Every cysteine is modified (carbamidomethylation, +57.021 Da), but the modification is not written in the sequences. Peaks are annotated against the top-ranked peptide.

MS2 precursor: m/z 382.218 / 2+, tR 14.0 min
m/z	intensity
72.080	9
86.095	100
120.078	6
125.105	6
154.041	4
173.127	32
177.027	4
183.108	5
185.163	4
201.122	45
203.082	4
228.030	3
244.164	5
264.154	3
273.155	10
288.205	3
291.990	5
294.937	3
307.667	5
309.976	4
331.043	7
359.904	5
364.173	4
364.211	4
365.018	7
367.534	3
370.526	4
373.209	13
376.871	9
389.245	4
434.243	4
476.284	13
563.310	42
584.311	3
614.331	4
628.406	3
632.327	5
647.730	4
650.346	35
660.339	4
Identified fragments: 86.095 imm L/I, 173.127 a2, 201.122 b2, 273.155 y5-H2O++, 288.205 y2, 373.209 p-H2O++, 389.245 y3, 476.284 y4, 563.310 y5, 632.327 y6-H2O, 650.346 y6
Peptide: LSSSTLR [confident]
Molecular formula: C31H58N10O12
Monoisotopic mass: 762.4236 Da
Order not fixed by the main ion series: L6-R7

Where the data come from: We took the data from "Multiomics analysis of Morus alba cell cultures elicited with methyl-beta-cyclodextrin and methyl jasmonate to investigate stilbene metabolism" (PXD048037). The sample under study is from Morus alba. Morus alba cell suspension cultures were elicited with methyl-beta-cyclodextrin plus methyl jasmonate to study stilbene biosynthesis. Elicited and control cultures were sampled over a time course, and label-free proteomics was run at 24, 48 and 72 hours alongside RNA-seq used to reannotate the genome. The digest was prepared with trypsin. Precursors were fragmented using CID; instrument: 6550 iFunnel Q-TOF LC/MS.